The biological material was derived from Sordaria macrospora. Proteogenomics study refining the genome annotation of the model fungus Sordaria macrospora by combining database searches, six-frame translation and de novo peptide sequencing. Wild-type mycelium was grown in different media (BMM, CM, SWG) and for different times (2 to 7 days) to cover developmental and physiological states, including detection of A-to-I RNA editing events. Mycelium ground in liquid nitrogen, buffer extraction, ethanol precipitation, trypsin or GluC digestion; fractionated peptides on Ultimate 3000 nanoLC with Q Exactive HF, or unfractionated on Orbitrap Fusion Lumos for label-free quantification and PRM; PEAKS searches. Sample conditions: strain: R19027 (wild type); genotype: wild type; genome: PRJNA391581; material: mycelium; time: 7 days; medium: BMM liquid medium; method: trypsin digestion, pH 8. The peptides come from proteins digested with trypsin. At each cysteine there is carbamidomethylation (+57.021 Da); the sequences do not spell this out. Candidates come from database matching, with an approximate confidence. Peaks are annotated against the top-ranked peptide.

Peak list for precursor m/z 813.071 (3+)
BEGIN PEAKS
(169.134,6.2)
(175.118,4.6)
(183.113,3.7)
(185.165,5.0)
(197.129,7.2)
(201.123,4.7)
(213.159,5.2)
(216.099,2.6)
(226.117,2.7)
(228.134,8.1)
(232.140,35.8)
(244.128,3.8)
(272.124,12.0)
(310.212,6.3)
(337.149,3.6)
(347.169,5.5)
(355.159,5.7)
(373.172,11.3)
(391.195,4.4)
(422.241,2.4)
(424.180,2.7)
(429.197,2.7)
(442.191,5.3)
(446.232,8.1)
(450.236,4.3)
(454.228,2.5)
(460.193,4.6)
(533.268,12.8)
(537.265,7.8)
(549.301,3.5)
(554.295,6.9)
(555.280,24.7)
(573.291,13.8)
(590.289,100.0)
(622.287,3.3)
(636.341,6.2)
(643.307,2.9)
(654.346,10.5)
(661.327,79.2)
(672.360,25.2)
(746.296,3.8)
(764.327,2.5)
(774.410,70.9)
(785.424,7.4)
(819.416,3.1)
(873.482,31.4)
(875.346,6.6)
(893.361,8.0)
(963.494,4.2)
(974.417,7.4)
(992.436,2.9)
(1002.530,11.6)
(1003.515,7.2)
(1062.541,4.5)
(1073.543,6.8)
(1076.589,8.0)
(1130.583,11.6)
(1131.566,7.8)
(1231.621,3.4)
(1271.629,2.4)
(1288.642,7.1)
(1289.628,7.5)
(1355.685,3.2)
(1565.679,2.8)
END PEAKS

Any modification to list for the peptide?
The answer is no.

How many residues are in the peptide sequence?
A total of 25 residues.

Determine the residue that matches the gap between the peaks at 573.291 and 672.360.
Taking the difference yields 99.069, in agreement with valine (V), residue mass 99.068.

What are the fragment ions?
175.12 = y1 +R | 232.14 = y2 +G | 347.17 = y3 +D | 446.23 = y4 +V | 533.27 = y5 +S | 590.29 = y6 +G | 661.33 = y7 +A | 774.41 = y8 +L | 873.48 = y9 +V | 1002.53 = y10 +E | 1073.54 = y11 +A | 1130.58 = y12 +G | 1231.62 = y13 +T | 1288.64 = y14 +G | 272.12 = b3 +DGV | 373.17 = b4 +T | 573.29 = b6 +SL | 672.36 = b7 +V | 819.42 = b8 +F | 643.31 = y7-H2O | 1271.63 = y14-NH3 | 355.16 = b4-H2O | 442.19 = b5-H2O | 555.28 = b6-H2O | 654.35 = b7-H2O | 244.13 = a3 | 183.11 = int(VT-H2O) | 185.17 = int(LV-CO) | 201.12 = int(VT) | 213.16 = int(LV) | 216.10 = int(SQ)

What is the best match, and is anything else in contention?
1. DGVTSLVFDSQGTGAEVLAGSVDGR [90%]